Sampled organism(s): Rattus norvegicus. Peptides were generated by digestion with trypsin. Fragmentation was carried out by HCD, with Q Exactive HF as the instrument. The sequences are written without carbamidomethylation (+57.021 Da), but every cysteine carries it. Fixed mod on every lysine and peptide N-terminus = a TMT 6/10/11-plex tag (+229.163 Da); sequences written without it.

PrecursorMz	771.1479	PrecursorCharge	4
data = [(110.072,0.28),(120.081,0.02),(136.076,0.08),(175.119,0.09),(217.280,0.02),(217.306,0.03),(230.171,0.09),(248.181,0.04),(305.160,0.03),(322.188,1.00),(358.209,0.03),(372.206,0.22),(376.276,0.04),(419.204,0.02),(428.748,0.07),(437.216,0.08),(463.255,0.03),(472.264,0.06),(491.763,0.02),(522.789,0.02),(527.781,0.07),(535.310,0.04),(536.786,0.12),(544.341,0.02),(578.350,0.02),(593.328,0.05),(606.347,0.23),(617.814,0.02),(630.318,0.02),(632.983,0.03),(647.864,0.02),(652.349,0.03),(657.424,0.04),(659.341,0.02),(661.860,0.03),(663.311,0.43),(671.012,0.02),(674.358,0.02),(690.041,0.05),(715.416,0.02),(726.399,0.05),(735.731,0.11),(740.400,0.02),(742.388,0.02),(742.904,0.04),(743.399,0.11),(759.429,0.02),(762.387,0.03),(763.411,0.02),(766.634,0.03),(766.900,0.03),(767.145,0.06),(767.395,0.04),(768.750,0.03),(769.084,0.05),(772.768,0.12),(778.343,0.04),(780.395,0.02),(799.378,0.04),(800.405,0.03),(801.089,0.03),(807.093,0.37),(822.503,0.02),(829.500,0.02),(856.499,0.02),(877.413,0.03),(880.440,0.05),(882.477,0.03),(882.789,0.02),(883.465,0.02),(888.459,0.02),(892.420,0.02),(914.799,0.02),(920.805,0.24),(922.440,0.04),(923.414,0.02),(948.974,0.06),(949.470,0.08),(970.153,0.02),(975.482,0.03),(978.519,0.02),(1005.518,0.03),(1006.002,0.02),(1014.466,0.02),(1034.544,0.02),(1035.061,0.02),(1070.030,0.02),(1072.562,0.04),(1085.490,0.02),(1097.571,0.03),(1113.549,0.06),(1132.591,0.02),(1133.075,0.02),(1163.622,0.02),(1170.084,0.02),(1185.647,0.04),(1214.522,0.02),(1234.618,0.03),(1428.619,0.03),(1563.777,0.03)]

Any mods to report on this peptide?
The answer is yes: deamidation on N20.

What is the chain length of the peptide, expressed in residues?
22 residues.

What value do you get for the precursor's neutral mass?
3080.562 Da = 4 × (m/z − 1.00728).

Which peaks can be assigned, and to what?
{"y1": 175.12, "y2": 322.19, "y3": 437.22, "y5": 663.31, "y6": 778.34, "y7": 877.41, "y8": 1014.47, "y10^2": 742.90, "y12^2": 880.44, "y13^2": 948.97, "y13^3": 632.98, "y14^2": 1005.52, "y15^2": 1070.03, "y16^2": 1113.55, "y17^2": 1170.08, "y17^3": 780.40, "b3": 535.31, "b4": 606.35, "b5": 743.40, "b5^2": 372.21, "b6": 856.50, "b6^2": 428.75, "b7^2": 472.26, "b8": 1072.56, "b8^2": 536.79, "b9": 1185.65, "b9^2": 593.33, "b10^2": 661.86, "b13^3": 652.35, "b14^3": 690.04, "b15^3": 735.73, "b16^3": 768.75, "b17^3": 807.09, "b20^3": 920.81, "y2-17": 305.16, "y3-18": 419.20, "b7-18^2": 463.26, "b8-18^2": 527.78, "a4": 578.35, "precursor-17^4": 766.90, "imm(H)": 110.07, "imm(F)": 120.08, "intact tag": 230.17, "precursor-17^4 13C": 767.15, "precursor-17^4 13C2": 767.40, "b16^3 13C": 769.08, "y13^2 13C": 949.47}

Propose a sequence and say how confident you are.
#1 GTFAHLSELHCDKLHVDPEN(deam)FR: 99%

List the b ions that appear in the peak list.
b3, b4, b5, b6, b7, b8, b9, b10, b13, b14, b15, b16, b17 and b20.

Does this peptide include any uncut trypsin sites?
1 (after K13).